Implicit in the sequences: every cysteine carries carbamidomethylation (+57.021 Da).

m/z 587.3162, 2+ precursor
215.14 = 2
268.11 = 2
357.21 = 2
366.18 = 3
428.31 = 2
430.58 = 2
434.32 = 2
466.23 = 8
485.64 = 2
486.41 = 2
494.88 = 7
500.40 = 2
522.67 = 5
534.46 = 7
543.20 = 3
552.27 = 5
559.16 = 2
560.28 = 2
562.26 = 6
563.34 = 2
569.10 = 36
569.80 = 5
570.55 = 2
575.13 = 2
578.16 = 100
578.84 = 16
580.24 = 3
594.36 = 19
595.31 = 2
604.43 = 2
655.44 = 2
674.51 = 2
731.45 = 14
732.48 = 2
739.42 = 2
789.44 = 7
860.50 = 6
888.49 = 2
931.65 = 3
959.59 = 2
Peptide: ELAEHPNVVR[+10.0083], 0.99
Monoisotopic mass: 1172.6177 Da; Backbone bonds with an ion: 4 of 9; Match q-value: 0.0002; Protein match: Fructose-bisphosphate aldolase class 1 (fda, A6QK93); Protein's organism: Staphylococcus aureus; Precursor neutral mass: 1172.618 Da
Assigned peaks:
- 578.16: prec-H2O^2
- 594.36: y5
- 731.45: y6
- 466.23: y8^2
- 562.26: b5-H2O
- 860.50: y7
- 552.27: a5
- 931.65: y8
- 580.24: b5
- 732.48: y6 iso1
- 595.31: y5 iso1
- 563.34: b5-H2O iso1
- 215.14: a2

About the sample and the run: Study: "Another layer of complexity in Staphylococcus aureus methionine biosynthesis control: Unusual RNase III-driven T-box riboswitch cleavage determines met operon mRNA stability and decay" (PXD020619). Sample organism: Staphylococcus aureus subsp. aureus str. Newman. Protein cleavage by trypsin. MS2 fragmentation method: CID. Fragment masses are of low resolution, good to about 0.5 m/z.